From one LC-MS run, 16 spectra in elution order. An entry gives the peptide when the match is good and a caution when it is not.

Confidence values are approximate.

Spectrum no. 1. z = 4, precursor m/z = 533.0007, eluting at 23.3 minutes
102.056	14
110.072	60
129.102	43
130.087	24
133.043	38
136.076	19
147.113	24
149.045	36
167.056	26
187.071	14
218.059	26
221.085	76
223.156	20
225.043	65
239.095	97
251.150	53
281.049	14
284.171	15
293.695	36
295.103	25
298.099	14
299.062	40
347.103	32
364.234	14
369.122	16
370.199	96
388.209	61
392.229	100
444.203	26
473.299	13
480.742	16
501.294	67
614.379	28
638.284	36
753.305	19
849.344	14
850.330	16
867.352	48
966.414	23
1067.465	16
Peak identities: 102.056 imm(E), 110.072 imm(H), 129.102 y1-H2O, 130.087 y1-NH3, 133.043 imm(C(cam)), 147.113 y1, 187.071 int. GE, 218.059 int. C(cam)G, 223.156 a2, 251.150 b2, 284.171 y2, 298.099 int. HC(cam), 347.103 int. C(cam)GE, 364.234 int. IHL, 370.199 b3-H2O, 388.209 b3, 444.203 y3, 473.299 a4, 480.742 b8 2+, 501.294 b4, 614.379 b5, 638.284 y5, 753.305 y6, 849.344 y7-H2O, 850.330 y7-NH3, 867.352 y7, 966.414 y8, 1067.465 y9
Candidate sequences:
1) HIHLIC(cam)GETTVNDGHC(cam)HK picked at isotope +1 | very strong

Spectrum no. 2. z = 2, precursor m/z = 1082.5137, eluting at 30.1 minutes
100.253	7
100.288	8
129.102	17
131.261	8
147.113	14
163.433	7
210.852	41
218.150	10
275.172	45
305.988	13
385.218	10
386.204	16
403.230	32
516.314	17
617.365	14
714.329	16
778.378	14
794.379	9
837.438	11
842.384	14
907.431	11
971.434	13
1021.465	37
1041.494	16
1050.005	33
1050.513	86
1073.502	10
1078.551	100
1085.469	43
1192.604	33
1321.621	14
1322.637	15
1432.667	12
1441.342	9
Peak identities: 129.102 y1-H2O, 147.113 y1, 218.150 y2, 275.172 y3, 385.218 y4-H2O, 386.204 y4-NH3, 403.230 y4, 516.314 y5, 617.365 y6, 714.329 b7, 837.438 y8, 842.384 b8, 907.431 b9-CH4SO, 971.434 b9, 1021.465 b10-CH4SO, 1073.502 p-NH3 2+, 1078.551 y11, 1085.469 b10, 1192.604 y12, 1321.621 y13, 1432.667 y14-NH3
Candidate sequences:
1) ITGM(ox)TGHQENPGSGYTLQGAK picked at isotope +1 | very strong

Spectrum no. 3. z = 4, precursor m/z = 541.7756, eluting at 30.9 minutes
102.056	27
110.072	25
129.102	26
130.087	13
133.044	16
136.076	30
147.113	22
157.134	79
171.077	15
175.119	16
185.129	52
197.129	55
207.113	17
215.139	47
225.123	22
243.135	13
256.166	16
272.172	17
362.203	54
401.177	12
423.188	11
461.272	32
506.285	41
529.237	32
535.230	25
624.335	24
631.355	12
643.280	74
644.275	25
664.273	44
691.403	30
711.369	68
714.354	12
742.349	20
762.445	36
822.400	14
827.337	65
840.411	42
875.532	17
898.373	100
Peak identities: 102.056 imm(E), 110.072 imm(H), 133.044 imm(C(cam)), 175.119 y1, 272.172 y2, 401.177 b3, 506.285 y4, 529.237 b4, 631.355 y12 2+, 643.280 b5, 691.403 y6, 711.369 y13 2+, 714.354 a6, 742.349 b6, 762.445 y7
Candidate sequences:
1) RDEQNVC(cam)TDGLLAGKPHPR picked at isotope +1 | very strong

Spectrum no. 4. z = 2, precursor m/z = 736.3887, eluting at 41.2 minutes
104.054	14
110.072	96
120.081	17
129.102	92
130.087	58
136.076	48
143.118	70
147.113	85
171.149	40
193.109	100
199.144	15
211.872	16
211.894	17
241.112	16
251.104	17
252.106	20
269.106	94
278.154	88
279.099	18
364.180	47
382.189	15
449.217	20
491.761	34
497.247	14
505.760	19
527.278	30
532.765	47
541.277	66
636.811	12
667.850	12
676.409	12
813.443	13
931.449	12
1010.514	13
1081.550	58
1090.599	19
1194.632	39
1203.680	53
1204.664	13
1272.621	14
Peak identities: 104.054 imm(M), 110.072 imm(H), 129.102 y1-H2O, 130.087 y1-NH3, 147.113 y1, 241.112 a2, 269.106 b2, 278.154 y2, 364.180 b3-H2O, 382.189 b3, 449.217 b7 2+, 497.247 b8-NH3 2+, 505.760 b8 2+, 532.765 b9-NH3 2+, 541.277 b9 2+, 676.409 y6, 1010.514 b8, 1081.550 b9, 1090.599 y9, 1194.632 b10, 1203.680 y10
Candidate sequences:
1) HMINK(cam)DTLAIMK | moderate
2) HMINKD(cam)TLAIMK | very weak

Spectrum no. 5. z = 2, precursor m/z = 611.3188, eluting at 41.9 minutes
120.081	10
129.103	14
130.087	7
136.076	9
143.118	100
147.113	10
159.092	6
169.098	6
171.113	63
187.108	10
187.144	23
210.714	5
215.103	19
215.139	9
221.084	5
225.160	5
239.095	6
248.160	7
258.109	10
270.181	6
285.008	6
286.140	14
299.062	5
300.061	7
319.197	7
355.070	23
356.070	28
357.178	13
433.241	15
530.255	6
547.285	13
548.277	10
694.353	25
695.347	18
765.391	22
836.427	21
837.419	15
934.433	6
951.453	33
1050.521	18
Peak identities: 120.081 imm(F), 129.103 y1-H2O, 130.087 y1-NH3, 143.118 a2, 147.113 y1, 171.113 b2, 187.108 int. VD-CO, 215.103 int. VD, 248.160 y2, 258.109 int. DAA, 270.181 b3, 286.140 int. VDA, 319.197 y3, 357.178 int. VDAA, 433.241 y4, 530.255 y5-NH3, 547.285 y5, 694.353 y6, 765.391 y7, 836.427 y8, 934.433 y9-NH3, 951.453 y9, 1050.521 y10
Candidate sequences:
1) AVVDAAFNNATK picked at isotope +1 | very strong

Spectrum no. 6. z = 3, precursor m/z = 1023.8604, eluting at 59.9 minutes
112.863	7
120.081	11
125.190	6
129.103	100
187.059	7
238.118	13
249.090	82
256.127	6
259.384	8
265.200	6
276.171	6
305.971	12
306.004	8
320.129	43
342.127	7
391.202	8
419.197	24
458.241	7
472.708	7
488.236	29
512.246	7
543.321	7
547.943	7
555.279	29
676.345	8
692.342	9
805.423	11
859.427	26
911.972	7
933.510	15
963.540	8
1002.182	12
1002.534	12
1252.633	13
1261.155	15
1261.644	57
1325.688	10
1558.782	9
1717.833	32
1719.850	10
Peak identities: 120.081 imm(F), 129.103 y1-H2O, 249.090 b2, 276.171 int. FK, 320.129 b3, 391.202 a4, 419.197 b4, 555.279 y5, 676.345 int. PFAVNF, 692.342 y6, 805.423 y7, 859.427 y15 2+, 933.510 y8, 1252.633 y22-NH3 2+, 1261.155 y22 2+, 1717.833 y15
Candidate sequences:
1) M(ox)TAVKPFAVNFKPSNEEIDKLHSYTGK picked at isotope +2 | moderate
2) M(ox)TAVKPFAVN(deam)FKPSNEEIDKLHSYTGK picked at isotope +1 | very weak

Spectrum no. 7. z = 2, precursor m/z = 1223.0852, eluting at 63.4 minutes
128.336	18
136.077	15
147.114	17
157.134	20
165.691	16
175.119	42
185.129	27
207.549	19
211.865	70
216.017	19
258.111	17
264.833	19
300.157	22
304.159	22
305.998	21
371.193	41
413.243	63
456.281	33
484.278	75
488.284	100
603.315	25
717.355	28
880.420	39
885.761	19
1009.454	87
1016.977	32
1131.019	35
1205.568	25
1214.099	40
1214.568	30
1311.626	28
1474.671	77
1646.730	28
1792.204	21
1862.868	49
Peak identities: 136.077 imm(Y), 157.134 a2, 175.119 y1, 185.129 b2, 300.157 int. LDA, 304.159 y2, 413.243 b4, 456.281 a5, 484.278 b5, 488.284 y4, 603.315 y5, 717.355 y6, 880.420 y7, 1009.454 y8, 1311.626 y11, 1474.671 y12, 1646.730 y14
Candidate sequences:
1) ALLDAVNTGDYSSKEYNDALER picked at isotope +1 | strong
2) ALLDAVN(deam)TGDYSSKEYNDALER | very weak

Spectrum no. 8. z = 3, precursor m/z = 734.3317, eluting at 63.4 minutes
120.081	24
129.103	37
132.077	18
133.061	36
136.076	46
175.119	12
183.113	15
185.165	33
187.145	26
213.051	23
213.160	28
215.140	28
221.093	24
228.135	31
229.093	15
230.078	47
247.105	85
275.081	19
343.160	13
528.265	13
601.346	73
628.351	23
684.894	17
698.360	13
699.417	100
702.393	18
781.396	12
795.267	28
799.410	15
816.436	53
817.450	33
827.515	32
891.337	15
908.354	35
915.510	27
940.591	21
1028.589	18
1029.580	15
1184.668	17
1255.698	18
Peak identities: 120.081 imm(F), 136.076 imm(Y), 175.119 y1, 221.093 b2, 698.360 y6, 781.396 y7-CH4SO
Candidate sequences:
1) YGAGAFVC(cam)GEGTALM(ox)HSIEGR picked at isotope +2 | very weak

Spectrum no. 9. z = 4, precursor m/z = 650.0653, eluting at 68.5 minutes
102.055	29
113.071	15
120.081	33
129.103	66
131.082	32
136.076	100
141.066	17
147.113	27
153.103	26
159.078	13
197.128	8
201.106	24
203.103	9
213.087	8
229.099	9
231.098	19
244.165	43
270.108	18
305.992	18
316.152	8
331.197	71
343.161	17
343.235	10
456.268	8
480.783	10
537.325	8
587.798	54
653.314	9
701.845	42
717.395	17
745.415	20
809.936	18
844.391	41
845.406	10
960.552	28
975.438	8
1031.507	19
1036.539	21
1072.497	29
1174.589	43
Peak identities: 102.055 imm(E), 120.081 imm(F), 129.103 y1-H2O, 136.076 imm(Y), 147.113 y1, 331.197 y3, 587.798 y10 2+, 653.314 y11 2+, 701.845 y12 2+, 1031.507 b9, 1174.589 y10
Candidate sequences:
1) IKGEPFETEYPMPNFDRVDPSK picked at isotope +1 | strong

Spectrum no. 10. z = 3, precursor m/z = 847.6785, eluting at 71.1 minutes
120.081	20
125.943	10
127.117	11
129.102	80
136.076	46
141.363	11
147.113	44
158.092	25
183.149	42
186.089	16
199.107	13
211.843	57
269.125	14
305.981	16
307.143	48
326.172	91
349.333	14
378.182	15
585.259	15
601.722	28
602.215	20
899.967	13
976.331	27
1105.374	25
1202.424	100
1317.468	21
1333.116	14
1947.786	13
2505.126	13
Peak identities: 120.081 imm(F), 129.102 y1-H2O, 136.076 imm(Y), 147.113 y1, 158.092 a2, 186.089 b2, 199.107 int. TP, 269.125 b3-H2O, 307.143 y2, 326.172 int. PLD, 378.182 y3, 601.722 y9 2+, 976.331 y7, 1105.374 y8, 1202.424 y9, 1317.468 y10
Candidate sequences:
1) NATYAEDFTPLDPEC(cam)DC(cam)YAC(cam)K picked at isotope +1 | strong

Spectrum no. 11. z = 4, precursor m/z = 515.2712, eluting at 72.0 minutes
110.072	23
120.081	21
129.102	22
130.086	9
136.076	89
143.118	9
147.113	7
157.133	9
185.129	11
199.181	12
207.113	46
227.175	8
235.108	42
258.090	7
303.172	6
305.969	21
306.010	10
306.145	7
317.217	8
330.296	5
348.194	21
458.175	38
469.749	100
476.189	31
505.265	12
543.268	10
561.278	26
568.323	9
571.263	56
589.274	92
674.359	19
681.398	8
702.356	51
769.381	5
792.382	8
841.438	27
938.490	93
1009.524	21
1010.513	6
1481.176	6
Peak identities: 110.072 imm(H), 129.102 y1-H2O, 130.086 y1-NH3, 136.076 imm(Y), 147.113 y1, 157.133 int. IA-CO, 185.129 int. IA, 199.181 int. LI-CO, 207.113 int. AY-CO, 227.175 int. LI, 235.108 int. AY, 258.090 int. PC(cam), 306.145 int. AYA, 317.217 y3, 348.194 int. IAY, 458.175 b5-H2O, 469.749 y8 2+, 476.189 b5, 505.265 y9 2+, 561.278 a6, 568.323 y5, 571.263 b6-H2O, 589.274 b6, 674.359 a7, 681.398 y6, 702.356 b7, 841.438 y7, 938.490 y8, 1009.524 y9
Candidate sequences:
1) HD(-h2o)GPSLIIAYAPC(cam)INHGLK | moderate
2) HDGPS(-h2o)LIIAYAPC(cam)INHGLK | very weak

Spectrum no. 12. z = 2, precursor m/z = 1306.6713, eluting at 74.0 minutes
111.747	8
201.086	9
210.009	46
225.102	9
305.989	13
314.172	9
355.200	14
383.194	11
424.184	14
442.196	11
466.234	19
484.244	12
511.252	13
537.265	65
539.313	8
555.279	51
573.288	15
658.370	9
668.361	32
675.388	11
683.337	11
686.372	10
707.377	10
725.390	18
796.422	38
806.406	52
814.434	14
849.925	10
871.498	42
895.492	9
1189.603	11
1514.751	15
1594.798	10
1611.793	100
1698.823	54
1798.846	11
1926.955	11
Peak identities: 355.200 int. AVSP, 383.194 b4-H2O, 424.184 int. PPGGD, 484.244 b5-H2O, 555.279 b6-H2O, 573.288 b6, 668.361 b7-H2O, 675.388 y6, 686.372 b7, 725.390 b8-H2O, 796.422 b9-H2O, 806.406 y16 2+, 814.434 b9, 849.925 y17 2+, 871.498 y8, 895.492 b10-H2O, 1514.751 y15, 1594.798 y16-NH3, 1611.793 b18, 1698.823 y17
Candidate sequences:
1) EGTLTAIGAVSPPGGDTSEPVSQATLR picked at isotope +1 | strong

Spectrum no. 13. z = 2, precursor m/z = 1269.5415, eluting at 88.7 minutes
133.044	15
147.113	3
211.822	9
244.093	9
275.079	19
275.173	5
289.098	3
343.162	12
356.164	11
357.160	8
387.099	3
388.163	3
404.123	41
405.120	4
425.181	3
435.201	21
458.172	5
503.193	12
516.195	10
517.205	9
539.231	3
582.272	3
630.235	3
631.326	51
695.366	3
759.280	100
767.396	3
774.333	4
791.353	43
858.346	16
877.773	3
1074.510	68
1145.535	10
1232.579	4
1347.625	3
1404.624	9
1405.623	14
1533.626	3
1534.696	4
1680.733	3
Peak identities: 133.044 imm(C(cam)), 147.113 y1, 244.093 int. NE, 275.079 int. C(cam)N, 275.173 y3, 289.098 int. C(cam)GA, 343.162 int. NEV, 356.164 b3, 357.160 int. VC(cam)P, 388.163 int. IC(cam)N, 404.123 int. C(cam)NE, 435.201 y4, 503.193 int. C(cam)NEV, 516.195 b4, 517.205 int. IC(cam)NE, 630.235 b5, 631.326 y6, 759.280 b6, 774.333 y7-NH3, 791.353 y7, 858.346 b7, 1074.510 y10, 1145.535 y11, 1232.579 y12, 1404.624 y14, 1405.623 y14 iso1, 1680.733 y16
Candidate sequences:
1) C(pyrocam)VIC(cam)NEVFEGDSAPSVC(cam)PVC(cam)GAK | moderate

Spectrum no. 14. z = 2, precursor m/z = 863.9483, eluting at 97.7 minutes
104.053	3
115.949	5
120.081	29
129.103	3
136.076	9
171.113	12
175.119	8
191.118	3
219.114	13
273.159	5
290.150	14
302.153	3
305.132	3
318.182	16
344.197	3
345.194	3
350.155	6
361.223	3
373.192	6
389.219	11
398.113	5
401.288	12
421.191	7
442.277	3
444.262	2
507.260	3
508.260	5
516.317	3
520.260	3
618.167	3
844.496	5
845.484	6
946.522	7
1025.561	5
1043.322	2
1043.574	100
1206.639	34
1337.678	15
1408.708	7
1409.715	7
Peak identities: 104.053 imm(M), 120.081 imm(F), 136.076 imm(Y), 171.113 b2, 175.119 y1, 191.118 int. AF-CO, 219.114 int. AF, 290.150 int. AFA, 318.182 b3, 350.155 int. FAM, 361.223 a4, 389.219 b4, 401.288 y3, 421.191 int. AFAM, 516.317 y4, 520.260 b5, 946.522 y8, 1025.561 y9-H2O, 1043.574 y9, 1206.639 y10, 1337.678 y11, 1408.708 y12, 1409.715 y12 iso1
Candidate sequences:
1) VAFAMYPTSIEDLIR picked at isotope +1 | very strong

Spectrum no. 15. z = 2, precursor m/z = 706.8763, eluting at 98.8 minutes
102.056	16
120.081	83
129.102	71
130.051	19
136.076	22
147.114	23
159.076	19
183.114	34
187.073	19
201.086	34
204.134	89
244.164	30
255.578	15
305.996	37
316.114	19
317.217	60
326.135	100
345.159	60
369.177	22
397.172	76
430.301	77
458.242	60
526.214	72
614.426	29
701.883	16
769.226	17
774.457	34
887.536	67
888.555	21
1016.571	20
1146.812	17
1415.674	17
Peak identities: 102.056 a1, 129.102 y1-H2O, 147.114 y1, 201.086 int. AE, 204.134 y2, 317.217 y3, 326.135 b3, 345.159 int. LC(cam)A, 369.177 a4, 397.172 b4, 430.301 y4, 458.242 int. LC(cam)AI, 526.214 b5, 614.426 y6, 774.457 y7, 887.536 y8, 1016.571 y9
Candidate sequences:
1) EVD(-h2o)AELC(cam)AILLGK | moderate
2) E(-h2o)VDAELC(cam)AILLGK | very weak
3) EVDAE(-h2o)LC(cam)AILLGK | very weak

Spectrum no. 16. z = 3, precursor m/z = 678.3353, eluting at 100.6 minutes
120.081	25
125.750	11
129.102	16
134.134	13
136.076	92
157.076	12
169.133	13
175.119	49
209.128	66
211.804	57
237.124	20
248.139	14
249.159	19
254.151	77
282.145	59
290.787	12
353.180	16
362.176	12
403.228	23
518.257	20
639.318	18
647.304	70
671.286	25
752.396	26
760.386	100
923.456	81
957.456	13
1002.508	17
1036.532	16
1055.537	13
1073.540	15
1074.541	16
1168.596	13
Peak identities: 120.081 imm(F), 136.076 imm(Y), 175.119 y1, 403.228 y3, 518.257 y4, 647.304 y5, 671.286 b5, 760.386 y6, 923.456 y7, 1036.532 y8
Candidate sequences:
1) YC(cam)SFLPVEIYLEDVER picked at isotope +1 | strong

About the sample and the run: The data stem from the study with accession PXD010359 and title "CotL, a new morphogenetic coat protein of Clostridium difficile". The analysed material came from Clostridioides difficile 630. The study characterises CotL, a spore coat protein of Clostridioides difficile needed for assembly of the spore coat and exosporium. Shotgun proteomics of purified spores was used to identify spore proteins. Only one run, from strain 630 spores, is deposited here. Experimental condition: strain: 630; material: spores; extract: total spore proteins, urea 8 M. Digest: trypsin. How were the spectra acquired? On Q Exactive HF, using HCD.